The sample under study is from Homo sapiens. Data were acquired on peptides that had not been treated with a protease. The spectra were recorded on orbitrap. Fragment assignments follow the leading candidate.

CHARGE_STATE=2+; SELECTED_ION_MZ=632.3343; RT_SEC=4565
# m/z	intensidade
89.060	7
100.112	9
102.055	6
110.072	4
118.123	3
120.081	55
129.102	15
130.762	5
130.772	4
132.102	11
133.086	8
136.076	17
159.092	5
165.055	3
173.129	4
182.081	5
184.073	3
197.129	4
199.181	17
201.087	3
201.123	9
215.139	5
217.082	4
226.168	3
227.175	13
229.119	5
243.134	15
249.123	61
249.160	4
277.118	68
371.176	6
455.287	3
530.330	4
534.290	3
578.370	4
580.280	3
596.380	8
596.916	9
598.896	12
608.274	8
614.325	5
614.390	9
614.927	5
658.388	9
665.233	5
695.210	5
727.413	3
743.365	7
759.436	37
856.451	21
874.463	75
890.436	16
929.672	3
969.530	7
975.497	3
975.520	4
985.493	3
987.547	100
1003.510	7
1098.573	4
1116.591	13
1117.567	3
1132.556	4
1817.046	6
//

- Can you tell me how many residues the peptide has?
  10 amino acid residues.

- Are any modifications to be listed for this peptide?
  No reportable modification.

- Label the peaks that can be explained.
  immonium E 102.055
immonium F 120.081
y_1 132.102
internal-ID-CO 201.123
internal-DT 217.082
internal-ID 229.119
y_2-H2O 243.134
a_2 249.123
b_2 277.118
y_4 530.330
y_5 658.388
y_6 759.436
y_7-H2O 856.451
y_7 874.463
b_7 890.436
y_8-H2O 969.530
y_8 987.547
y_9-H2O 1098.573
y_9 1116.591
b_9 1132.556

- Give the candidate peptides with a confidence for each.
  FEIDTQRIEL
Certainty: secure, 99%